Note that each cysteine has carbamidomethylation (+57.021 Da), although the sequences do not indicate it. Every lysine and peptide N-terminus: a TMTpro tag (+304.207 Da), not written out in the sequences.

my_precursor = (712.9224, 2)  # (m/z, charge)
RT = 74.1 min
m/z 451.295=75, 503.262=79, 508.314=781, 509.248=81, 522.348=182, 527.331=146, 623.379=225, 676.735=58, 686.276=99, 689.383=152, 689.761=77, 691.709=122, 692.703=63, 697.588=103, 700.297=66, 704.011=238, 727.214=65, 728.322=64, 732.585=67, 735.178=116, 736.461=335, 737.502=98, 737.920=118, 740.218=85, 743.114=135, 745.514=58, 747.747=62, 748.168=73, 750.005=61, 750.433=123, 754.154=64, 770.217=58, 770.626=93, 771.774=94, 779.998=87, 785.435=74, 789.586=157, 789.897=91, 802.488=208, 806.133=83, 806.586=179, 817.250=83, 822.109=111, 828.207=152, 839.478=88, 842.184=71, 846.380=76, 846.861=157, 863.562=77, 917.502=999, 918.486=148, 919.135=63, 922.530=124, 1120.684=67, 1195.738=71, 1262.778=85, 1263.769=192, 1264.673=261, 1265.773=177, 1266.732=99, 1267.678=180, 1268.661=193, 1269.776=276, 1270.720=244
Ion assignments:
- y3+, 623.379
- b3+, 689.383
- y4+, 736.461
- b4+, 802.488
- b5+, 917.502
- y5+, 922.530
Suggested sequence: PTWLDGK (98%)
Modifications: only the fixed ones; Elemental formula: C54[13C]14H107N11[15N]4O17; Calculated mass: 1423.8320 Da; Share of listed intensity explained: 22%; Cleavages seen: 4 of 6; Order not shown by the fragments: P1-T2, G6-K7

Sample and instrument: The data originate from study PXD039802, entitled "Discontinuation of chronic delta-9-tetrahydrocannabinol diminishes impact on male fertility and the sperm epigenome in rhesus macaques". The sample was sourced from Macaca mulatta. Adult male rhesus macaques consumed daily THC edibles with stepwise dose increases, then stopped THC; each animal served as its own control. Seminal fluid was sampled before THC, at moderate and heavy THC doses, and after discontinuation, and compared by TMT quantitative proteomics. Sample conditions: run type: fraction series; material: seminal fluid; mixed conditions: pre-THC, moderate THC, heavy THC and post-discontinuation samples plus pooled reference. Protease for the digest: trypsin. Instrument: Orbitrap Fusion.